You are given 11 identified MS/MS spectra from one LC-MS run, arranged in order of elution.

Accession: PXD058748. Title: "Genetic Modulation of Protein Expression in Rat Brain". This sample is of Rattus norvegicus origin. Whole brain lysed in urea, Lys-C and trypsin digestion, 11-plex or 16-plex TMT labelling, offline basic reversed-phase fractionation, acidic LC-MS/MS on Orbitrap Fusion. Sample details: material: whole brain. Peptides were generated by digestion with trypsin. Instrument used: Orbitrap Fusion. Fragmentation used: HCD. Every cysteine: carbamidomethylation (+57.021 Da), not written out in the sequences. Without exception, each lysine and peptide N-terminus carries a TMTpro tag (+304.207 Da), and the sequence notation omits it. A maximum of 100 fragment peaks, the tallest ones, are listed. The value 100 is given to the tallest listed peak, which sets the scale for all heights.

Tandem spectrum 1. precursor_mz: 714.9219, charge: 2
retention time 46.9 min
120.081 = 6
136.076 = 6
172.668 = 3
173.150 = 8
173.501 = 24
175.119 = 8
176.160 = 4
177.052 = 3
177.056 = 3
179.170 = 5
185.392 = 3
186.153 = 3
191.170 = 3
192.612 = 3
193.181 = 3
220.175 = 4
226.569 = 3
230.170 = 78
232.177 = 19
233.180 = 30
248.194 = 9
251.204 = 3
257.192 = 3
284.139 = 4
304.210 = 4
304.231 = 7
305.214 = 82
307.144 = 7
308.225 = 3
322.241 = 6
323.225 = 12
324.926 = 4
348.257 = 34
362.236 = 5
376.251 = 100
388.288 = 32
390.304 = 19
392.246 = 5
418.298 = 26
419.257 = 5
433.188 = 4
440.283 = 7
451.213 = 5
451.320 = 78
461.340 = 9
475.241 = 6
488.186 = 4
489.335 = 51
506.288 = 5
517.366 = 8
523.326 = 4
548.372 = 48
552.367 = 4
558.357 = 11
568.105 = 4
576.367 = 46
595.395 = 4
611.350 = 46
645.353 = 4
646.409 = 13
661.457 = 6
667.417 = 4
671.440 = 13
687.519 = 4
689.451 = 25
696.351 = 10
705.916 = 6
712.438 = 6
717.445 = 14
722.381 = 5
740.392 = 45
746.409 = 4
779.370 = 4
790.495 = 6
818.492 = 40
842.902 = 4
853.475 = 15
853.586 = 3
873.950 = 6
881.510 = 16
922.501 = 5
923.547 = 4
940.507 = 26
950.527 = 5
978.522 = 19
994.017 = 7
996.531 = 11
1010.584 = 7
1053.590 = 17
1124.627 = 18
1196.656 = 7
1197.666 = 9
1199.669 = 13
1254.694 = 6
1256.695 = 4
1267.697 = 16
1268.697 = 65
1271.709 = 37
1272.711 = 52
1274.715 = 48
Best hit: ALSLECK
Posterior probability: 0.99
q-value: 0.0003
Fragment annotation:
305.214,intact tag
348.257,a1
376.251,b1
451.320,y1
461.340,a2
489.335,b2
548.372,a3
558.357,b3-H2O
576.367,b3
611.350,y2
661.457,a4
671.440,b4-H2O
689.451,b4
705.916,p-H2O^2
722.381,y3-H2O
740.392,y3
790.495,a5
818.492,b5
853.475,y4
922.501,y5-H2O
940.507,y5
950.527,a6
978.522,b6
1053.590,y6

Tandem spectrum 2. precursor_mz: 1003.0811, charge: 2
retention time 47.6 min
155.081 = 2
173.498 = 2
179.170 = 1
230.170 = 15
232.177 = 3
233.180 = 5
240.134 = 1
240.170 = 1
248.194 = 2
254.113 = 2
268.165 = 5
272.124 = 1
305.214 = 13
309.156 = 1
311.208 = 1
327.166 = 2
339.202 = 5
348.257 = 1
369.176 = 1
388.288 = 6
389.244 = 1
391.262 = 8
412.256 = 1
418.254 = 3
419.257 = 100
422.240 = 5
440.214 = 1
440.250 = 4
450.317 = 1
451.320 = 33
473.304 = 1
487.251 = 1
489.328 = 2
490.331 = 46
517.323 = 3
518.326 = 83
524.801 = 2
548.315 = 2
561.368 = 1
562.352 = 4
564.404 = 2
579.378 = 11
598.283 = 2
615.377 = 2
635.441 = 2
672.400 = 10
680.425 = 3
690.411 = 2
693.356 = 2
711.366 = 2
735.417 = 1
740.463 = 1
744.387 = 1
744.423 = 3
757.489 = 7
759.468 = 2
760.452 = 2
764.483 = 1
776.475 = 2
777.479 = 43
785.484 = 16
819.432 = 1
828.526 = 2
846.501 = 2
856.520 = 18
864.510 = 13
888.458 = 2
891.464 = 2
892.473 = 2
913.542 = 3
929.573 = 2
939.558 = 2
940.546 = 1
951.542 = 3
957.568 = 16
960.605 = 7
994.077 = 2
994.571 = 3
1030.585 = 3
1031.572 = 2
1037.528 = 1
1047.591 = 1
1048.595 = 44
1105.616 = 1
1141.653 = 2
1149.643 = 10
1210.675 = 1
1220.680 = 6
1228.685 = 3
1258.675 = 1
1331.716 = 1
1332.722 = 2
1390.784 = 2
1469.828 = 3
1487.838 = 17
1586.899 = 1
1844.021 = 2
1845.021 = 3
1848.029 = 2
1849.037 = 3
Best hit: NVPGLATPSSPTQK
Posterior probability: 0.99
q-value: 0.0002
Fragment annotation:
155.081,internal PG
254.113,internal PSS-H2O
268.165,internal PGL
272.124,internal PSS
305.214,intact tag
309.156,internal PTQ-H2O
327.166,internal PTQ
339.202,internal PGLA
369.176,internal PSSP
391.262,a1
419.257,b1
440.250,internal PGLAT
451.320,y1
490.331,a2
518.326,b2
524.801,y7^2
561.368,y2-H2O
562.352,y2-NH3
579.378,y2
598.283,internal PSSPTQ
615.377,b3
672.400,b4
680.425,y3
735.417,y12-H2O^2
744.423,y12^2
757.489,a5
759.468,y4-H2O
760.452,y4-NH3
777.479,y4
785.484,b5
828.526,a6
846.501,y5-H2O
856.520,b6
864.510,y5
929.573,a7
939.558,b7-H2O
940.546,b7-NH3
951.542,y6
957.568,b7
994.077,p-H2O^2
994.571,p-NH3^2
1030.585,y7-H2O
1031.572,y7-NH3
1048.595,y7
1141.653,b9
1149.643,y8
1210.675,b10-H2O
1220.680,y9
1228.685,b10
1390.784,y11
1469.828,y12-H2O
1487.838,y12
1586.899,y13

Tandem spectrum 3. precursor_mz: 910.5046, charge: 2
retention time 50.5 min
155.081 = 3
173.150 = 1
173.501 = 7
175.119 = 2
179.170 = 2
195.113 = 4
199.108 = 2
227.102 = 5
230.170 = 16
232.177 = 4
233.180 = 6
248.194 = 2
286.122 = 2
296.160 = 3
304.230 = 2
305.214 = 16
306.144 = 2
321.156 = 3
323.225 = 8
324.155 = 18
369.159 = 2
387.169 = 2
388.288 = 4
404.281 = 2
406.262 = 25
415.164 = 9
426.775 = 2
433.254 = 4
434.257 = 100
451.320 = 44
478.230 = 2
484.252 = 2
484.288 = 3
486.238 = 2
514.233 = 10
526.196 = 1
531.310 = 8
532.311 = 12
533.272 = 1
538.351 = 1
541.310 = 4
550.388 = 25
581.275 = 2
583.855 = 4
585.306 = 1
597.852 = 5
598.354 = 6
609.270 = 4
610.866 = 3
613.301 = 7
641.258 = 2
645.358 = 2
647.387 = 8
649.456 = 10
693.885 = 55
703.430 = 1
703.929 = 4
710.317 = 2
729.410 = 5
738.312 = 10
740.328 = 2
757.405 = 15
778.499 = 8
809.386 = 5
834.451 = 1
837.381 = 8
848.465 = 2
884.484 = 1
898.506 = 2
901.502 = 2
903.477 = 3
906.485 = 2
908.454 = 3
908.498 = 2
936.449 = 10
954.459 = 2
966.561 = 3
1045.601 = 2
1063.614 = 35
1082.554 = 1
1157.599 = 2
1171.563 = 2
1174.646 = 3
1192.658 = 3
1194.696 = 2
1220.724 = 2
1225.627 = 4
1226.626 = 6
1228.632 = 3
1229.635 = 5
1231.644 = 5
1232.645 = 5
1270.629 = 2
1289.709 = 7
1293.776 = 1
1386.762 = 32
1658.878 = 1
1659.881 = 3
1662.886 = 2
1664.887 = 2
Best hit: EPPEPGMEVVK
Posterior probability: 0.99
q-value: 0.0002
Fragment annotation:
155.081,internal PG
195.113,internal PP
199.108,internal PE-CO
227.102,internal PE
286.122,internal PGM
305.214,intact tag
306.144,internal PPE-H2O
324.155,internal PPE
406.262,a1
415.164,internal EPGM
434.257,b1
451.320,y1
478.230,internal PPEPG
514.233,internal PGMEV
531.310,b2
532.311,y7^2
550.388,y2
609.270,internal PPEPGM
613.301,internal PGMEVV
641.258,internal PEPGME
645.358,y9^2
649.456,y3
693.885,y10^2
729.410,a4
757.405,b4
778.499,y4
901.502,p-H2O^2
966.561,y6
1045.601,y7-H2O
1063.614,y7
1171.563,b8
1174.646,y8-H2O
1192.658,y8
1270.629,b9
1289.709,y9
1386.762,y10

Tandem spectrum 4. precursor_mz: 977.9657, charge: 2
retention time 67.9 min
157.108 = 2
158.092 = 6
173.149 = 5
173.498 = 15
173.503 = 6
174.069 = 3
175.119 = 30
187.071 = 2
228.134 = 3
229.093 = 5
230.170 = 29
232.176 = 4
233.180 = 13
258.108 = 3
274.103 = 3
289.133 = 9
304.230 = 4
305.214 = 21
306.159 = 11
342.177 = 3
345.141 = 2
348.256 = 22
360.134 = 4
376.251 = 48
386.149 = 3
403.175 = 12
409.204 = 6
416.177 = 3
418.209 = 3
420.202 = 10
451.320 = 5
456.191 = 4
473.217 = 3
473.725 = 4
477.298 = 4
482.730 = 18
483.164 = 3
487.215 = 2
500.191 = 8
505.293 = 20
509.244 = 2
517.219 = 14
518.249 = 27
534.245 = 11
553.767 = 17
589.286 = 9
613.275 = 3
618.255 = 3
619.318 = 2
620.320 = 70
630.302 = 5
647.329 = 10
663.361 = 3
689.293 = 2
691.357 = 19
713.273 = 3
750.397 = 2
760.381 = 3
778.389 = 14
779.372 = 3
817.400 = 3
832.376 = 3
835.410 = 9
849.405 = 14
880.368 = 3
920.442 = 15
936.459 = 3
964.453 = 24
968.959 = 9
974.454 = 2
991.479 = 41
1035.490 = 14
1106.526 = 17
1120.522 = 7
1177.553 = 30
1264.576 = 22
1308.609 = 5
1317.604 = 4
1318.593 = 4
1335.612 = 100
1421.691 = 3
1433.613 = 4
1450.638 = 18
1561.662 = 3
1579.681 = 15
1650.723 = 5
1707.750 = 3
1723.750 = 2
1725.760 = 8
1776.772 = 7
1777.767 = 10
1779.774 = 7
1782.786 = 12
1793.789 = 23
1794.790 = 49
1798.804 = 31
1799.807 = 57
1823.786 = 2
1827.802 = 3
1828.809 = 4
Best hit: AEDASGEAAAMLNNMR
Posterior probability: 0.99
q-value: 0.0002
Fragment annotation:
157.108,y1-H2O
158.092,y1-NH3
175.119,y1
187.071,internal DA
228.134,internal LN
229.093,internal NN
258.108,internal GEA
274.103,internal DAS
289.133,y2-NH3
305.214,intact tag
306.159,y2
342.177,internal LNN
345.141,internal ASGE
348.256,a1
360.134,internal NNM
376.251,b1
403.175,y3-NH3
420.202,y3
473.217,internal MLNN
477.298,a2
505.293,b2
517.219,y4-NH3
534.245,y4
620.320,b3
630.302,y5-NH3
647.329,y5
663.361,a4
691.357,b4
750.397,a5
760.381,b5-H2O
778.389,b5
817.400,b6-H2O
832.376,y7-NH3
835.410,b6
849.405,y7
920.442,y8
936.459,a7
964.453,b7
968.959,p-H2O^2
974.454,y9-NH3
991.479,y9
1035.490,b8
1106.526,b9
1120.522,y10
1264.576,y12
1308.609,b11
1317.604,y13-H2O
1318.593,y13-NH3
1335.612,y13
1421.691,b12
1433.613,y14-NH3
1450.638,y14
1561.662,y15-H2O
1579.681,y15

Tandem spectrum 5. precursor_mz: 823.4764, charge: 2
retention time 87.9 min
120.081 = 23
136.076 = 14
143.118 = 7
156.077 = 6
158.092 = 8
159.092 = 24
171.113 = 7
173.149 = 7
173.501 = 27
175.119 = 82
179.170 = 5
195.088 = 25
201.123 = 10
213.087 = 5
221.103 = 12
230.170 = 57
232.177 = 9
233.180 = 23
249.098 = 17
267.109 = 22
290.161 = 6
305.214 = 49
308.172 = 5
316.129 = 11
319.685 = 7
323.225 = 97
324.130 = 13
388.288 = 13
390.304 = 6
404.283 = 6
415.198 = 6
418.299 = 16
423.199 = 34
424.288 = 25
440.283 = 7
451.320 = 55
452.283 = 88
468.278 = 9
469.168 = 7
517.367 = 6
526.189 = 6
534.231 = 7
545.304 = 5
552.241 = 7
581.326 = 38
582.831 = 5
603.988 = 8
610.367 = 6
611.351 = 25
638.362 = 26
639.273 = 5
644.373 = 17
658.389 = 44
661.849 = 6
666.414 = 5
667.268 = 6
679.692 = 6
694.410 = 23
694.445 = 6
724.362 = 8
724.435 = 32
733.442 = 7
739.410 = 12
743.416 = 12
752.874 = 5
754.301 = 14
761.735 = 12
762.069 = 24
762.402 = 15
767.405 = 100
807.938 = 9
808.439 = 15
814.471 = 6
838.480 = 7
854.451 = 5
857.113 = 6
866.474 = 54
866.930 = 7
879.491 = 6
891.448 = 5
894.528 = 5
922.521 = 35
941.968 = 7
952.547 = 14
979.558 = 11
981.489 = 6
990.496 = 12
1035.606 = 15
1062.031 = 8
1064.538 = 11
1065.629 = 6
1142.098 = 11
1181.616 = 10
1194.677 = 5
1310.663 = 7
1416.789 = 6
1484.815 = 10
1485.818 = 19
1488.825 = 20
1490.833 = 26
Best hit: FEIEVLCK
Posterior probability: 0.98
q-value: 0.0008
Fragment annotation:
120.081,immonium F
305.214,intact tag
424.288,a1
451.320,y1
452.283,b1
581.326,b2
611.351,y2
666.414,a3
694.410,b3
724.435,y3
814.471,p-H2O^2
894.528,a5
922.521,b5
952.547,y5
1035.606,b6
1065.629,y6
1194.677,y7

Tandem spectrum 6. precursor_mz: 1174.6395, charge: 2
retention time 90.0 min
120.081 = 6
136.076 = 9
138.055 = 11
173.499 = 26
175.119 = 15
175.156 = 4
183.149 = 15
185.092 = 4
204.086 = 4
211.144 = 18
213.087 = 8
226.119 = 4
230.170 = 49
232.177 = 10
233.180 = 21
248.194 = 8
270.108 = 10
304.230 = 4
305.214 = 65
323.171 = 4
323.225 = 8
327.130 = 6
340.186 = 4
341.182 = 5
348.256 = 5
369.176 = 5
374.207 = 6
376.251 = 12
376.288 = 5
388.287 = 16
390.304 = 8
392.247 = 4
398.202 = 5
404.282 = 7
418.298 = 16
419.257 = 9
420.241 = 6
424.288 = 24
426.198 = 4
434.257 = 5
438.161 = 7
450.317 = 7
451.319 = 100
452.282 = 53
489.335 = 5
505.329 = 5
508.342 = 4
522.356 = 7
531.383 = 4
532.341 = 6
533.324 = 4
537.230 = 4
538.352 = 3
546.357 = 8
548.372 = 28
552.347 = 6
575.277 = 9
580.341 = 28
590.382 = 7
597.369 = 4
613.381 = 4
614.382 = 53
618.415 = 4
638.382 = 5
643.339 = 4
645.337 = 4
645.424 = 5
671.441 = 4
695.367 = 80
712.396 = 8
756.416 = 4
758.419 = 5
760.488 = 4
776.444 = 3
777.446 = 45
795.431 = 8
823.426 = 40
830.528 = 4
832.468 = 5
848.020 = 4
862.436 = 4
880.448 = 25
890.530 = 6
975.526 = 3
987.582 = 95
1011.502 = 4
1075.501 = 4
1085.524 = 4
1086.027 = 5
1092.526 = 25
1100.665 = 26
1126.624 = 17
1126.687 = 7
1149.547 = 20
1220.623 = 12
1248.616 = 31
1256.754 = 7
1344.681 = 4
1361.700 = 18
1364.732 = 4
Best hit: FQDQGPDGVLPLYYK
Posterior probability: 0.99
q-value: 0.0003
Fragment annotation:
120.081,immonium F
136.076,immonium Y
183.149,internal LP-CO
185.092,internal PD-CO
211.144,internal LP
213.087,internal PD
270.108,internal GPD
305.214,intact tag
327.130,internal GPDG
369.176,internal PDGV
374.207,internal PLY
424.288,a1
451.319,y1
452.282,b1
552.347,a2
580.341,b2
614.382,y2
695.367,b3
777.446,y3
795.431,a4
823.426,b4
862.436,b5-H2O
880.448,b5
890.530,y4
987.582,y5
1075.501,b7-NH3
1092.526,b7
1100.665,y6
1149.547,b8
1220.623,a9
1248.616,b9
1256.754,y8
1344.681,b10-NH3
1361.700,b10

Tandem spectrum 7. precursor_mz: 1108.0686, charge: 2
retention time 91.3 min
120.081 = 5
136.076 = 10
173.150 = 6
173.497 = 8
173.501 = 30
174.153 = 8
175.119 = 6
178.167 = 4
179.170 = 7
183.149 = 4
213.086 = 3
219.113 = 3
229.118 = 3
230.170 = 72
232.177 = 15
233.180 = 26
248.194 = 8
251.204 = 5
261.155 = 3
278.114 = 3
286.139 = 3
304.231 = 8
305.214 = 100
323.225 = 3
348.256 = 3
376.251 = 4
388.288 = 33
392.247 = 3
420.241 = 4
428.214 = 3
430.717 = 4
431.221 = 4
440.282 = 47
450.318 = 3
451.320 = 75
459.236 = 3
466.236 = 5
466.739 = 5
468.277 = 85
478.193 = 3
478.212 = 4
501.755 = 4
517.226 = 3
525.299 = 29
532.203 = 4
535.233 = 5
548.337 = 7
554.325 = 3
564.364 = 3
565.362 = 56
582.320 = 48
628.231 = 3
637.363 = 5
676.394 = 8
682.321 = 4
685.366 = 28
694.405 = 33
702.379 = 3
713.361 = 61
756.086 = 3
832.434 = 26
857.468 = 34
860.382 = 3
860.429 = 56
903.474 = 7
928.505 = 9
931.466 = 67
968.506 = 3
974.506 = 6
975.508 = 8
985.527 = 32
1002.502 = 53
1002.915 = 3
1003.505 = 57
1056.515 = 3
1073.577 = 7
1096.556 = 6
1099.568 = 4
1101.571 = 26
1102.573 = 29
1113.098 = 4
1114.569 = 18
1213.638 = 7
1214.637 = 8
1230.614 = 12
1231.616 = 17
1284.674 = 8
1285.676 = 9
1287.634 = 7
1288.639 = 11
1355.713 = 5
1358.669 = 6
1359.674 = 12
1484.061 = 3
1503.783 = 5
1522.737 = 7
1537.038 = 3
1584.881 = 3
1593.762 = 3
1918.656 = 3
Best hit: YGGMFAAVEGAYENK
Posterior probability: 0.99
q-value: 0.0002
Fragment annotation:
120.081,immonium F
136.076,immonium Y
219.113,internal FA
229.118,internal VE
286.139,internal VEG
305.214,intact tag
440.282,a1
451.320,y1
468.277,b1
478.193,internal AYEN
525.299,b2
548.337,y2-NH3
554.325,a3
565.362,y2
582.320,b3
676.394,y3-H2O
685.366,a4
694.405,y3
713.361,b4
832.434,a5
857.468,y4
860.429,b5
903.474,a6
928.505,y5
931.466,b6
968.506,y6-NH3
974.506,a7
985.527,y6
1002.502,b7
1003.505,b7 isotope
1073.577,a8
1096.556,y7-H2O
1101.571,b8
1102.573,b8 isotope
1114.569,y7
1213.638,y8
1214.637,y8 isotope
1230.614,b9
1231.616,b9 isotope
1284.674,y9
1285.676,y9 isotope
1287.634,b10
1288.639,b10 isotope
1355.713,y10
1358.669,b11

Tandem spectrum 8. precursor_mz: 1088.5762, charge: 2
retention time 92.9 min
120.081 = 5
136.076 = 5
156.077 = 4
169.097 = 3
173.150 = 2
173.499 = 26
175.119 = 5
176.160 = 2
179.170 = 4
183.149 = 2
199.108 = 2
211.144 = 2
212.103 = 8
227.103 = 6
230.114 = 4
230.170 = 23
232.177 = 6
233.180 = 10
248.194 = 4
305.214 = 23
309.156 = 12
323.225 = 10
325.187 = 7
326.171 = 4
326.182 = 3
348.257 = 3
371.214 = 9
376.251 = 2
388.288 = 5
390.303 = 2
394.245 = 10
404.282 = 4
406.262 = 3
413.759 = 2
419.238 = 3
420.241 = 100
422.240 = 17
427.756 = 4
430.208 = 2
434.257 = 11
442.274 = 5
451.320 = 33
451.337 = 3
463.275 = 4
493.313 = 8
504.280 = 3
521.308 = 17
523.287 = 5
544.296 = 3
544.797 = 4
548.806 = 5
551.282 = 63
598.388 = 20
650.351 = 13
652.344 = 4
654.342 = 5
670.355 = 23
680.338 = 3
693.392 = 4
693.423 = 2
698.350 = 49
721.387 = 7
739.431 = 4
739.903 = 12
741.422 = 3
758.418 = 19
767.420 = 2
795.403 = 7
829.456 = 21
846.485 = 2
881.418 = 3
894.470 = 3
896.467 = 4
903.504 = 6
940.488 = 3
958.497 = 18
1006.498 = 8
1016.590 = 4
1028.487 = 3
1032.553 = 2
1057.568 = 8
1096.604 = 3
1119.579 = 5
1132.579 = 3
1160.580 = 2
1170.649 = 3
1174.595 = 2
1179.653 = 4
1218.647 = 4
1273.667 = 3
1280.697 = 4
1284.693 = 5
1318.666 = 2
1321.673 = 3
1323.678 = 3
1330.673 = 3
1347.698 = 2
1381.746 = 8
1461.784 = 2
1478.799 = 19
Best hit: EYGLETYLGPLQVAYR
Posterior probability: 0.90
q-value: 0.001
Fragment annotation:
136.076,immonium Y
175.119,y1
305.214,intact tag
406.262,a1
434.257,b1
654.342,b3
739.431,a4
767.420,b4
829.456,y7-NH3
846.485,y7
896.467,b5
903.504,y8
1016.590,y9
1132.579,a7
1160.580,b7
1179.653,y10
1273.667,b8
1280.697,y11
1330.673,b9
Likely also present: NMFPPNLVEACFK/2 at m/z 1088.08, with y1 451.320, y2 598.388, y3 758.418, y5 958.497, y6 1057.568, y7 1170.649, y8 1284.693, y9 1381.746, y10 1478.799

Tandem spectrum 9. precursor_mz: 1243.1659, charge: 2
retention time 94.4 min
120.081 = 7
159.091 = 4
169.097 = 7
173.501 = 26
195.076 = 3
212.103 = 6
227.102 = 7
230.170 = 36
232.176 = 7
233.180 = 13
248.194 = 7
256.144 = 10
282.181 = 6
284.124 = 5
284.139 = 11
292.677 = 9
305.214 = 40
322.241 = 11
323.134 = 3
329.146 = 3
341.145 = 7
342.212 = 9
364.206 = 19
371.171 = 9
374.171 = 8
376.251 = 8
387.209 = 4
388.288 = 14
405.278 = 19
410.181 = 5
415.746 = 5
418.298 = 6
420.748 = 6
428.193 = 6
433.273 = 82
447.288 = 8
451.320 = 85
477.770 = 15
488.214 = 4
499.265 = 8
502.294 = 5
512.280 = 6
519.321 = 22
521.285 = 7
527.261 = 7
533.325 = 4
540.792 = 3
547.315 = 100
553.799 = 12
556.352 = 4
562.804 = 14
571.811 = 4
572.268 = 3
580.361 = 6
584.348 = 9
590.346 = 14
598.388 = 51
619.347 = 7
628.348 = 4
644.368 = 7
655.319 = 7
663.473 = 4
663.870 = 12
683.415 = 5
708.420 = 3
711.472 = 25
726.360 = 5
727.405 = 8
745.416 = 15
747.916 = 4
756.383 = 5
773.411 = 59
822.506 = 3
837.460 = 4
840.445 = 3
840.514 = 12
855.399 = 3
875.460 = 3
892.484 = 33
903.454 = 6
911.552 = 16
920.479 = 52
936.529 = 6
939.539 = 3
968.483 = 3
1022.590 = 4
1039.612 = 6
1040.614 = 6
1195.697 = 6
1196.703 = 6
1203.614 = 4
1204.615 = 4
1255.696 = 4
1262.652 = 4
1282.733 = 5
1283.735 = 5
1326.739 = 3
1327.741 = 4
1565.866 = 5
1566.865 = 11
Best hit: QNPEFPWSGVQAEIFK
Posterior probability: 0.99
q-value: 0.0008
Fragment annotation:
120.081,immonium F
159.091,immonium W
212.103,internal NP
227.102,internal PE
256.144,internal PW-CO
284.139,internal PW
305.214,intact tag
323.134,internal NPE-H2O
329.146,internal QAE
341.145,internal NPE
371.171,internal PWS
374.171,internal PEF
405.278,a1
428.193,internal PWSG
433.273,b1
451.320,y1
488.214,internal NPEF
519.321,a2
527.261,internal PWSGV
547.315,b2
598.388,y2
644.368,b3
655.319,internal PWSGVQ
711.472,y3
745.416,a4
756.383,b4-NH3
773.411,b4
822.506,y4-H2O
840.514,y4
892.484,a5
903.454,b5-NH3
911.552,y5
920.479,b5
1022.590,y6-NH3
1039.612,y6
1040.614,y6 isotope
1195.697,y8
1196.703,y8 isotope
1203.614,b7
1204.615,b7 isotope
1282.733,y9
1283.735,y9 isotope
1565.866,y11

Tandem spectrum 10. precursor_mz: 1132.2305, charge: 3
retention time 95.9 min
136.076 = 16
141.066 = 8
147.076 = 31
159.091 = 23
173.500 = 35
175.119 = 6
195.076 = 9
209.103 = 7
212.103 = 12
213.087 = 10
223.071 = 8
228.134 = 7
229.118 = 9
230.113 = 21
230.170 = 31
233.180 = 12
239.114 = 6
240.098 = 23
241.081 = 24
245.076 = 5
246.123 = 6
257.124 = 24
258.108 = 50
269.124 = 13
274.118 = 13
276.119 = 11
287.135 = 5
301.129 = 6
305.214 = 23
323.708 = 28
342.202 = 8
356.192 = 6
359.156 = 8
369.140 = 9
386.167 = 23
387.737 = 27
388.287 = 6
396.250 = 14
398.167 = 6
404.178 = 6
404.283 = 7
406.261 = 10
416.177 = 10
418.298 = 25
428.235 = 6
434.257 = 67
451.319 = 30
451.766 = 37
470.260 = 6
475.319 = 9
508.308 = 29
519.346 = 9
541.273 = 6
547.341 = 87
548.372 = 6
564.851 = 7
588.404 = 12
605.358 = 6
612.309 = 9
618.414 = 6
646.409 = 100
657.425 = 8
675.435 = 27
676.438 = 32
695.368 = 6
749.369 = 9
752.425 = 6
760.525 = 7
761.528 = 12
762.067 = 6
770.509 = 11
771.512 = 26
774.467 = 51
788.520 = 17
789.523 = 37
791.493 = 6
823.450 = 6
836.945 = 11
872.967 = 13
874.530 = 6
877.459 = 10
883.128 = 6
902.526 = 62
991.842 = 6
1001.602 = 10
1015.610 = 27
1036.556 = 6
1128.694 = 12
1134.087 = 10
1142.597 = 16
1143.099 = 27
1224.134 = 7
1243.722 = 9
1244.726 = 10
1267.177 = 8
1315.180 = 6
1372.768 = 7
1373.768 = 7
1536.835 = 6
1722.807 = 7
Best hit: EIVQQLIDEYHAATRPDYISWGTQEQ
Posterior probability: 0.99
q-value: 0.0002
Fragment annotation:
136.076,immonium Y
147.076,y1
159.091,immonium W
209.103,internal HA
212.103,internal TQ-H2O
213.087,internal PD
228.134,internal VQ
229.118,internal ID
230.113,internal TQ
245.076,internal DE
246.123,internal SW-CO
257.124,internal QQ
258.108,y2-H2O
269.124,internal GTQ-H2O
274.118,internal SW
276.119,y2
287.135,internal GTQ
301.129,internal YH
305.214,intact tag
342.202,internal LID
356.192,internal VQQ
359.156,internal TQE
386.167,y3-H2O
404.178,y3
406.261,a1
416.177,internal GTQE
434.257,b1
470.260,internal QLID
519.346,a2
547.341,b2
618.414,a3
646.409,b3
774.467,b4
836.945,b11^2
874.530,a5
902.526,b5
1015.610,b6
1036.556,b15^2
1128.694,b7
1134.087,b17-NH3^2
1142.597,b17^2
1143.099,b17^2 isotope
1224.134,b18^2
1243.722,b8
1244.726,b8 isotope
1315.180,b20-H2O^2
1372.768,b9
1373.768,b9 isotope
1722.807,y15

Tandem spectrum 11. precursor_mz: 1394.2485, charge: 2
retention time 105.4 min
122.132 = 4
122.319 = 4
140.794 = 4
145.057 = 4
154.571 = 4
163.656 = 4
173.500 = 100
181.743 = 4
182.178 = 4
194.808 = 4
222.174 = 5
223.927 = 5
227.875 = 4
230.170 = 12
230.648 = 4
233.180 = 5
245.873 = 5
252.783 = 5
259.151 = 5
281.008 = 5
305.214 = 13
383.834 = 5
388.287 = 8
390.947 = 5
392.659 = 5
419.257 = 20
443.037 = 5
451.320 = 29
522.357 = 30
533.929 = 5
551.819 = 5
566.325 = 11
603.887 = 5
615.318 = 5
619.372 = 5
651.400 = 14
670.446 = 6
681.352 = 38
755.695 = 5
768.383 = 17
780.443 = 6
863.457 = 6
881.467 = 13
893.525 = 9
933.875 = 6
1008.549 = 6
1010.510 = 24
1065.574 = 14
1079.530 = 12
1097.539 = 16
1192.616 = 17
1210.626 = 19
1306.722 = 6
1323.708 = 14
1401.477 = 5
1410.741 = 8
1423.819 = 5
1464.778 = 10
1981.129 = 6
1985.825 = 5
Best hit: NFDSLESLISAIQGDIEEAK
Posterior probability: 0.99
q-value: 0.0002
Fragment annotation:
305.214,intact tag
419.257,b1
451.320,y1
522.357,y2
566.325,b2
651.400,y3
681.352,b3
768.383,b4
780.443,y4
863.457,b5-H2O
881.467,b5
893.525,y5
1008.549,y6
1010.510,b6
1065.574,y7
1079.530,b7-H2O
1097.539,b7
1192.616,b8-H2O
1210.626,b8
1306.722,y9
1323.708,b9
1410.741,b10
1464.778,y11